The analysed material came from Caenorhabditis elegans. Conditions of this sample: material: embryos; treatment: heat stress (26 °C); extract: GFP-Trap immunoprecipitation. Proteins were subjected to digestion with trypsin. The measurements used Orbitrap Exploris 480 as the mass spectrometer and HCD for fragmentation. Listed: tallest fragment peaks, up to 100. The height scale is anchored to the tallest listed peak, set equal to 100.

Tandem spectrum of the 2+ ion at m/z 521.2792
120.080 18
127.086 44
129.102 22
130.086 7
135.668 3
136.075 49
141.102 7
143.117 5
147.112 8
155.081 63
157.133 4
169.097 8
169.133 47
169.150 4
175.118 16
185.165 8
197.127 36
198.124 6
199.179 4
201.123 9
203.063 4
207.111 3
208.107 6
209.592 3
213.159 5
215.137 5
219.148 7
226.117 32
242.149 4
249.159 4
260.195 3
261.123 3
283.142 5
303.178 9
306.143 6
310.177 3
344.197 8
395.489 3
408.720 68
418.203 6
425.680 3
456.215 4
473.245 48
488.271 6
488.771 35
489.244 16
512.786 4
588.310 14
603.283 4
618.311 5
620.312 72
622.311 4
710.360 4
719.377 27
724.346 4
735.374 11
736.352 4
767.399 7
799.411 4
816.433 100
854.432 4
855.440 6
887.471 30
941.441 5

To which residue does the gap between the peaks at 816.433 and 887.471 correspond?
Gap 71.038: alanine (A), residue mass 71.037.

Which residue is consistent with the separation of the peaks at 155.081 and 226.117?
Gap: 71.036 | Match: alanine (A) | Residue mass: 71.037

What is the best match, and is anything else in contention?
GPAPVFPNSR
Reliability: 0.99
Runners-up: none

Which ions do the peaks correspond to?
imm(F) 120.080, a2 127.086, int(PA-CO) 141.102, b2 155.081, int(PA) 169.097, int(PV-CO) 169.133, y1 175.118, int(PV) 197.127, a3 198.124, b3-H2O 208.107, b3 226.117, int(PVF) 344.197, y7++ 408.720, y4-NH3 456.215, y4 473.245, y5-NH3 603.283, y5 620.312, y6 719.377, y7-NH3 799.411, y7 816.433, y8 887.471

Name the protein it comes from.
AAA+ ATPase domain-containing protein (CELE_F56F11.4, Q8MXF1), residues 23 to 32.